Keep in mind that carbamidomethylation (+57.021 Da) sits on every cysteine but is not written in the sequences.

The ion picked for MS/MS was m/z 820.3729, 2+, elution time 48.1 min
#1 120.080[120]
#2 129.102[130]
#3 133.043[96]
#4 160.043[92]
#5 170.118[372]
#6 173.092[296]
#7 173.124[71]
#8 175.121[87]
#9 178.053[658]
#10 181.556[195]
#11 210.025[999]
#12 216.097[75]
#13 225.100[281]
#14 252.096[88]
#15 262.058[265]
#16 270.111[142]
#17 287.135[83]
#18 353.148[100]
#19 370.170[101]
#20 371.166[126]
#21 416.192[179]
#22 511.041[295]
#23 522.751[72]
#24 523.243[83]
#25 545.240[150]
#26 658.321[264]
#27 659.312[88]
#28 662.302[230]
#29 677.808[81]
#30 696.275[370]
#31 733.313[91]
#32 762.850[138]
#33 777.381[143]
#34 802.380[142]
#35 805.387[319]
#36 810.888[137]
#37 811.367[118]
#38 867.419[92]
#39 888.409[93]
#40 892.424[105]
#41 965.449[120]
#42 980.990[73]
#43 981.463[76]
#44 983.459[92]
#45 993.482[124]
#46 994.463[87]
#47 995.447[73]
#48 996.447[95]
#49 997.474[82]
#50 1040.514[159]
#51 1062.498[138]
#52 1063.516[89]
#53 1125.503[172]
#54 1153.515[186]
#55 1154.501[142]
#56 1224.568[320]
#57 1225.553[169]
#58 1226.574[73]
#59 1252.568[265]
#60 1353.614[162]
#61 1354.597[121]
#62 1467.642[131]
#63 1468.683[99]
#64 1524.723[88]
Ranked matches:
  RGSDELFSTCVTNGP	high
Modifications: only the fixed ones; Monoisotopic mass: 1638.7308 Da; Mass error: +0.3 ppm; Explained intensity: 34%; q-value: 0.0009; From protein: Polypyrimidine tract-binding protein 1 (PTBP1, P26599); Location: 14-28; Order taken from the database: R1-D4
Annotated peaks: y2 = 173.092, y3 = 287.135, y11 = 1224.568, b4 = 416.192, b5 = 545.240, b6 = 658.321, b7 = 805.387, b8 = 892.424, b9 = 993.482, b10 = 1153.515, b11 = 1252.568, b12 = 1353.614, b13 = 1467.642, b14 2+ = 762.850, y3-NH3 = 270.111, y4-H2O = 370.170, y4-NH3 = 371.166, a10 = 1125.503, parent-H2O 2+ = 811.367, F immonium = 120.080, C(cam) immonium = 133.043

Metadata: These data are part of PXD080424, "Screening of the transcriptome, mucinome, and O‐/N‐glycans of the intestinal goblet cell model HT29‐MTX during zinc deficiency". The analysed material came from Homo sapiens. The digesting enzyme was trypsin. The spectra come from Orbitrap Eclipse, and fragmentation was by HCD.